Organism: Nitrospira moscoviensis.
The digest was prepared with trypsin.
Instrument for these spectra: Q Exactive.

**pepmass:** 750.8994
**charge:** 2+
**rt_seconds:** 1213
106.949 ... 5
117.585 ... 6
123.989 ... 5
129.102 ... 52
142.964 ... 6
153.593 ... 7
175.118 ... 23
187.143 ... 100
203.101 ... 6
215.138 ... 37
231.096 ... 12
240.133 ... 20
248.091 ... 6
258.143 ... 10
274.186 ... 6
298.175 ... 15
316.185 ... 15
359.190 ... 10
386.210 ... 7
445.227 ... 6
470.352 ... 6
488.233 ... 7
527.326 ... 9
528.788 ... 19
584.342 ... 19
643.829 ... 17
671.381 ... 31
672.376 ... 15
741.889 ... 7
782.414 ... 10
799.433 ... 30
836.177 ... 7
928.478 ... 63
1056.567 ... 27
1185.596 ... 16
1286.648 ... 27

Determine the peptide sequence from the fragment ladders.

In neutral form, the 2+ precursor at m/z 750.8994 has a mass of 1499.784 Da.

For the y series, read from the C-terminus and start from water plus a proton (19.018):
y1 175.118: +156.100 = R
y2 274.186: +99.068 = V
y ion 527.326: +253.140 = a gap consistent with P + R
y ion 584.342: +57.016 = G
y ion 671.381: +87.039 = S
y ion 799.433: +128.052 = Q
y ion 928.478: +129.045 = E
y ion 1056.567: +128.089 = K
y ion 1185.596: +129.029 = E
y ion 1286.648: +101.052 = T
The last y ion falls 214.14 short of MH+, which corresponds to a gap consistent with L/I + T

The b-ion series, read from the N-terminus, with a start of 1.007 (one proton):
b2 215.138: +214.131 = a gap consistent with L/I + T
b3 316.185: +101.047 = T
b4 445.227: +129.042 = E

Partial sequence: <gap 214.131>TEKEQSG<gap 253.140>VR.

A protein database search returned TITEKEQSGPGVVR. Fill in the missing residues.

TI weighs 214.132, for the gap of 214.131.
PGV weighs 253.143, for the gap of 253.140.
The peptide's calculated mass is 1499.794 Da.

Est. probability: 0.99
Ions assigned: 175.118: y1 | 187.143: a2 | 203.101: int TE-CO | 215.138: b2 | 231.096: int TE | 240.133: int EK-H2O | 258.143: int EK | 274.186: y2 | 298.175: b3-H2O | 316.185: b3 | 359.190: int TEK | 445.227: b4 | 488.233: int TEKE | 527.326: y5 | 528.788: y10 2+ | 584.342: y6 | 643.829: y12 2+ | 671.381: y7 | 741.889: precursor-H2O 2+ | 782.414: y8-NH3 | 799.433: y8 | 928.478: y9 | 1056.567: y10 | 1185.596: y11 | 1286.648: y12